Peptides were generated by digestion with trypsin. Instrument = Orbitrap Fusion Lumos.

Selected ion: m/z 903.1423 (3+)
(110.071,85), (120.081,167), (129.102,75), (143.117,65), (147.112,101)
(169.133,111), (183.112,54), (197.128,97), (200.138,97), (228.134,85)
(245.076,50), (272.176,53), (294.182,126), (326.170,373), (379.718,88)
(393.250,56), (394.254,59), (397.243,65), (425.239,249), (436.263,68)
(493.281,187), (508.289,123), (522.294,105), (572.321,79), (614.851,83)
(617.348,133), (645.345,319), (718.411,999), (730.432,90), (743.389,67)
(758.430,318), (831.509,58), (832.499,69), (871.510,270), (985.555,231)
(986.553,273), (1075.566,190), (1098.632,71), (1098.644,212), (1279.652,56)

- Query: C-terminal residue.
  Lysine, K.

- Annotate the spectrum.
  y1 +K (147.112) | y2 +F (294.182) | y3 +V (393.250) | y3(2+) (197.128) | y4 +E (522.294) | y6 +PV (718.411) | y7 +I (831.509) | y9 +DE (1075.566) | y11 +GF (1279.652) | b5 (508.289) | b6 +H (645.345) | b7 +I (758.430) | b7(2+) (379.718) | b8 +L (871.510) | b8(2+) (436.263) | b9 +N (985.555) | b9(2+) (493.281) | b10 +L (1098.644) | b14(2+) (743.389) | y1-H2O (129.102) | a2 (143.117) | a6 (617.348) | a7 (730.432) | int LN-CO (200.138) | int LN (228.134) | int DE (245.076) | int PVE (326.170) | int PVEV (425.239) | immonium H (110.071) | immonium F (120.081) | b9 isotope (986.553)

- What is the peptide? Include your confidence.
  GLSHLHILNLESNGFDEIPVEVFK, almost certain

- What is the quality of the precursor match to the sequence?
  By calculation the m/z is 903.1412, which means an error of +1.2 ppm.

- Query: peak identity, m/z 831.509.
  The identity of the m/z 831.509 peak is y7: the last 7 residues (IPVEVFK), charge 1+.

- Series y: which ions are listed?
  y1, y2, y3, y4, y6, y7, y9 and y11.

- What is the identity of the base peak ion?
  m/z: 718.411 | Ion: y6 | Description: the last 6 residues (PVEVFK), charge 1+